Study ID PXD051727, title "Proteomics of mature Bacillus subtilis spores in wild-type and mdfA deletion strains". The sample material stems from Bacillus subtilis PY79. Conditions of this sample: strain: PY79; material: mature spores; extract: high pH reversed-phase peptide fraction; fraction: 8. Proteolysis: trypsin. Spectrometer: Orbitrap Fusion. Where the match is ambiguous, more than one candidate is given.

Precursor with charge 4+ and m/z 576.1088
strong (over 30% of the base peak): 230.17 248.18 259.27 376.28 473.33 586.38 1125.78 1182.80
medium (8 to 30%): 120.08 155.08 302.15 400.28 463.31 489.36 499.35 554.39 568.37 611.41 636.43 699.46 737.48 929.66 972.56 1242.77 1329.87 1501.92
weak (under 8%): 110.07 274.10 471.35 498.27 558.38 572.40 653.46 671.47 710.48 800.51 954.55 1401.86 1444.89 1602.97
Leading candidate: [TMT6plex]-LGVSLTGDFGPVK[TMT6plex]VPK[TMT6plex] - 99%
Elemental formula: C99[13C]12H184N21[15N]3O27
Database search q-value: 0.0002
Taxon: Bacillus subtilis
Measured neutral mass: 2300.406 Da
Residues the ladder does not order: L1-G2, P11-V12
Matched peaks:
120.08 → immonium F
155.08 → internal GP
230.17 → intact tag
274.10 → internal TGD
302.15 → internal FGP
376.28 → y1
400.28 → b2
471.35 → a3
473.33 → y2
499.35 → b3
554.39 → y3-H2O
558.38 → a4
568.37 → b4-H2O
572.40 → y3
586.38 → b4
611.41 → internal GPVK[TMT6plex]
653.46 → internal PVK[TMT6plex]V
671.47 → a5
699.46 → b5
800.51 → b6
929.66 → y4
954.55 → b8-H2O
972.56 → b8
1125.78 → y6
1182.80 → y7
1329.87 → y8
1444.89 → y9
1501.92 → y10
1602.97 → y11